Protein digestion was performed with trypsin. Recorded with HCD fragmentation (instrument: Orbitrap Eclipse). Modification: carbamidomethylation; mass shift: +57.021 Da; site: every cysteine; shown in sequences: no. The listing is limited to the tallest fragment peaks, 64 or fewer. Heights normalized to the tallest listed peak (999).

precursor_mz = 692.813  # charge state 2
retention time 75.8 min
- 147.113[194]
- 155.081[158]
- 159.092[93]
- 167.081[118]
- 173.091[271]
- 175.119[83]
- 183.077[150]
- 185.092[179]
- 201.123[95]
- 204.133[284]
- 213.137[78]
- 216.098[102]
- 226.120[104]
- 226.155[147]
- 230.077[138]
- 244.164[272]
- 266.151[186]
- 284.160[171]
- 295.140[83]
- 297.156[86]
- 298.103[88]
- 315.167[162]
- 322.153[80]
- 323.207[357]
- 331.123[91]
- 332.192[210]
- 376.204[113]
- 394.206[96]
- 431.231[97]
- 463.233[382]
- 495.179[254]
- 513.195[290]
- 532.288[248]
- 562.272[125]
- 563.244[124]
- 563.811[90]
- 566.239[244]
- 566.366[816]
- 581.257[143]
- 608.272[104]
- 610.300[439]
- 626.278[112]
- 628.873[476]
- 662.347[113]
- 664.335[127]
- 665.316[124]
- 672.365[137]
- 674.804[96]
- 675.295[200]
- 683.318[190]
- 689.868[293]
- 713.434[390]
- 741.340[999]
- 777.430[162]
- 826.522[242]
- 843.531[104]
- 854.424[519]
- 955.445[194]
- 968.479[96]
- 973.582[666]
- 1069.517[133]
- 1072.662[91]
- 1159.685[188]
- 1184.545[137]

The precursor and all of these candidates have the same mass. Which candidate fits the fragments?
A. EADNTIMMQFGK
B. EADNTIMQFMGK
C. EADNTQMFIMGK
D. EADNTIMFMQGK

Option D: EADNTIMFMQGK. b and y ions with a match: 7 for A, 7 for B, 5 for C and 9 for D.

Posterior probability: 0.99
Peak assignments:
147.113  y1+
173.091  a2+
183.077  b2-H2O+
204.133  y2+
298.103  b3-H2O+
315.167  y3-NH3+
331.123  internal DNT
332.192  y3+
463.233  y4+
513.195  b5-H2O+
610.300  y5+
626.278  b6-H2O+
741.340  y6+
854.424  y7+
1069.517  y9+
1184.545  y10+